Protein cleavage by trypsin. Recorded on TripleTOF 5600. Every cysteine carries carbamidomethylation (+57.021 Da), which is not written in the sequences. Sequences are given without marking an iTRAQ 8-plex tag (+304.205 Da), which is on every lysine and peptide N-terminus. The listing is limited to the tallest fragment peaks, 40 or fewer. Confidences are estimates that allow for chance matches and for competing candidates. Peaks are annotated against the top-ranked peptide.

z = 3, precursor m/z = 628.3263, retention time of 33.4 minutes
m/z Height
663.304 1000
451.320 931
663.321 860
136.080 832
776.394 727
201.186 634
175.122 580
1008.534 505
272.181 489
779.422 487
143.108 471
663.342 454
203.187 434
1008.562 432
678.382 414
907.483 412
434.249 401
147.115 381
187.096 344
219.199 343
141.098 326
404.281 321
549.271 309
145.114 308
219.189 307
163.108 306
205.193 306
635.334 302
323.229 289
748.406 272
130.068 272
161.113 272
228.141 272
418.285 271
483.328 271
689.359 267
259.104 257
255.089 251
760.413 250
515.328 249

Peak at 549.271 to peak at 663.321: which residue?
The observed gap, 114.050, agrees with the residue mass of asparagine (N), 114.043.

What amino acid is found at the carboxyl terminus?
The residue is arginine (R).

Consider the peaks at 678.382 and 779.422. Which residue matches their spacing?
The residue mass of threonine (T) is 101.048, which matches the gap of 101.040.

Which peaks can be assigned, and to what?
515.33 y4, 678.38 y5, 779.42 y6, 907.48 y7, 1008.53 y8, 434.25 b1, 549.27 b2, 663.32 b3, 776.39 b4, 635.33 a3, 748.41 a4

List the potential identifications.
EDNIVTQTYLNLR, probability 0.99

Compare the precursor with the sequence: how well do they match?
Taking 628.3440 as the calculated m/z, the error equals -28.2 ppm.